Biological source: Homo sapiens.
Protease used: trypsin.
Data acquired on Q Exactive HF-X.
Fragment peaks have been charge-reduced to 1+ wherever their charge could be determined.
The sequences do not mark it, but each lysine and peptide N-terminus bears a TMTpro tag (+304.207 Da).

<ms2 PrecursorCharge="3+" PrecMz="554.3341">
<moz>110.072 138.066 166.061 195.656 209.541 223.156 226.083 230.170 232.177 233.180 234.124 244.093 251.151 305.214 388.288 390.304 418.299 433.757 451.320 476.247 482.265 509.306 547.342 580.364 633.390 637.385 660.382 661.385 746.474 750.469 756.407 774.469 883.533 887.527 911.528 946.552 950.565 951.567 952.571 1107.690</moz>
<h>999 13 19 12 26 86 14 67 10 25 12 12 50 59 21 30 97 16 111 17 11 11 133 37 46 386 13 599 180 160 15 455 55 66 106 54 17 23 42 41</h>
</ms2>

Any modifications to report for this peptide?
No, nothing to report.

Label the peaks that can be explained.
- y1 +K, 451.320
- y2 +E, 580.364
- y3 +G, 637.385
- y4 +I, 750.469
- y5 +H, 887.527
- b1 +I, 418.299
- b2 +E, 547.342
- b3 +N, 661.385
- b4 +I, 774.469
- b5 +H, 911.528
- a1, 390.304
- a3, 633.390
- a4, 746.474
- a5, 883.533
- IH-CO internal, 223.156
- EN-H2O internal, 226.083
- EN internal, 244.093
- IH internal, 251.151
- immonium H, 110.072
- tag ion, 305.214

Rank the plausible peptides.
IENIHIGEK
ID confidence: very strong